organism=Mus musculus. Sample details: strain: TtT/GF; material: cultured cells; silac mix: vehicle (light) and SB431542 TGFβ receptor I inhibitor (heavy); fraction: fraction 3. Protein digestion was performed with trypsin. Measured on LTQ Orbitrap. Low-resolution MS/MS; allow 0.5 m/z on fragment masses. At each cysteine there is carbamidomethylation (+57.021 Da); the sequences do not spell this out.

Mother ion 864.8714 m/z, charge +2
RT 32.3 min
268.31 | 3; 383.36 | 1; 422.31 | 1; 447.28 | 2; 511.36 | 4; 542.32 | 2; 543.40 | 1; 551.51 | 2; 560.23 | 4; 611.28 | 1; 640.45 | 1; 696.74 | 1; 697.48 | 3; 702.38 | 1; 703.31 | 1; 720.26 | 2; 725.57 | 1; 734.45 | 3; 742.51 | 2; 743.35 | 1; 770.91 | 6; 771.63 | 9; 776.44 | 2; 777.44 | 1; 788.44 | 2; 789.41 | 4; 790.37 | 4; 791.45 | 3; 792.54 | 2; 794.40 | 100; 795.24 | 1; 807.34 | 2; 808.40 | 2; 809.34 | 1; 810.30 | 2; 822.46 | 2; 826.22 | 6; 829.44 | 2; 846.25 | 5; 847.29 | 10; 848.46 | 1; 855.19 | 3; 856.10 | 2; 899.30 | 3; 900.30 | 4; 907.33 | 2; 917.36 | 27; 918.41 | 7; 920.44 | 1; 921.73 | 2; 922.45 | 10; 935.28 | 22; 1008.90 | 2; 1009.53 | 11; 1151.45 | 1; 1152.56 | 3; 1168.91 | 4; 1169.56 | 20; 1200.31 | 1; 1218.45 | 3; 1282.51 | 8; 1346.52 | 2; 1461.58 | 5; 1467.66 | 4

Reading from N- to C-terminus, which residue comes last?
Arginine, written R.

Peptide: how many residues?
A total of 16 residues.

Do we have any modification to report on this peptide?
Affirmative: a heavy SILAC label on R16.

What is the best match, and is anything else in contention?
TCGQICSGAPGEQDSR[+6.0201]
Confidence: very high

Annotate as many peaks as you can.
  268.31 y2 +SR[+6.0201]
  511.36 y4 +QD
  794.40 y7 +PGE
  922.45 y9 +GA
  1009.53 y10 +S
  1169.56 y11 +C
  1282.51 y12 +I
  1467.66 y14 +GQ
  734.45 y14(2+)
  560.23 b5
  935.28 b9
  1218.45 b12 +PGE
  1346.52 b13 +Q
  1461.58 b14 +D
  1152.56 y11-NH3
  542.32 b5-H2O
  703.31 b6-NH3
  789.41 b7-H2O
  846.25 b8-H2O
  847.29 b8-NH3
  917.36 b9-H2O
  795.24 y7 13C

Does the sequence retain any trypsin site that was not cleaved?
None.

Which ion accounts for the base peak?
The annotation at m/z 794.40 is y7, which stands for the last 7 residues (PGEQDSR), charge 1+.

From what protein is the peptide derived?
EMILIN-1 (Emilin1, Q99K41), residues 478 to 493.

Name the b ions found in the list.
b5, b9, b12, b13 and b14.